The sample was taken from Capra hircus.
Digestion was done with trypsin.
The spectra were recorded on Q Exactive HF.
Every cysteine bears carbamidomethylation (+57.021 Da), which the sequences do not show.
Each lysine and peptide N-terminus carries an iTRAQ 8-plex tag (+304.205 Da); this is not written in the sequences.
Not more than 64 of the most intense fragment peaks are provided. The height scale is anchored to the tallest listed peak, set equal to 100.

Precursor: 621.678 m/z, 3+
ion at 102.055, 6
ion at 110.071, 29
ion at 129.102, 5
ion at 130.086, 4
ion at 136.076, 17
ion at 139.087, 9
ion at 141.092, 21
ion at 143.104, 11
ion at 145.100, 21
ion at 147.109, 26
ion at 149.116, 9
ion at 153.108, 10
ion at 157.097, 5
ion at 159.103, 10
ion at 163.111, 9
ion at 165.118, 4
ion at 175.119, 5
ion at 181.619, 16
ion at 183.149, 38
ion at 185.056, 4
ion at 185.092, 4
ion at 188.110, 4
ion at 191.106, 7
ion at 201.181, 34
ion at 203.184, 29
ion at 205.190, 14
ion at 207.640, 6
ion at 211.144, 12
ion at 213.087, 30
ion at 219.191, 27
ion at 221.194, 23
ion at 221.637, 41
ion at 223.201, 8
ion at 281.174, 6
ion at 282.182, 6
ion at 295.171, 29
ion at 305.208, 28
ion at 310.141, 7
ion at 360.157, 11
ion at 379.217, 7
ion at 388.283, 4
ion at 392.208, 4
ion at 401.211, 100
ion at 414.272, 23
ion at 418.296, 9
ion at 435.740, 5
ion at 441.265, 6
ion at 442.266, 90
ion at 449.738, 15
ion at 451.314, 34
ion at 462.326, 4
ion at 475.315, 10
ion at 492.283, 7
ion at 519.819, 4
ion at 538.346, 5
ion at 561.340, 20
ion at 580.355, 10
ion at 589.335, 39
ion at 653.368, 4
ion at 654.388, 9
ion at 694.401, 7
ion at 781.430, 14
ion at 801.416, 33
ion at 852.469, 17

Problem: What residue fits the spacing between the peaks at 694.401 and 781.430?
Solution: The residue mass of serine (S) is 87.032, which matches the gap of 87.029.

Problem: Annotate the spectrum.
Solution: 102.055 -> E immonium; 110.071 -> H immonium; 183.149 -> PI-CO internal; 185.092 -> PD-CO internal; 211.144 -> PI internal; 213.087 -> PD internal; 221.637 -> b1++; 282.182 -> PIA internal; 295.171 -> b2++; 305.208 -> intact tag; 392.208 -> b4-H2O++; 401.211 -> b4++; 414.272 -> a1; 442.266 -> b1; 449.738 -> b5++; 451.314 -> y1; 561.340 -> a2; 580.355 -> y2; 589.335 -> b2; 694.401 -> y3; 781.430 -> y4; 801.416 -> b4; 852.469 -> y5

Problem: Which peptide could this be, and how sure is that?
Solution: HFPDPIASNEK, 0.99

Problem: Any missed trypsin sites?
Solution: No missed sites.

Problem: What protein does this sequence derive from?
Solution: Niban 1/2/3 domain-containing protein (A0A8C2SJG0), residues 152 to 162; it is shared, with other genes numbering 6.

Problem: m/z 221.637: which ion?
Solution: m/z 221.637 = b1++; the first residue (H), charge 2+.

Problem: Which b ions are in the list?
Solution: b1, b2, b4 and b5.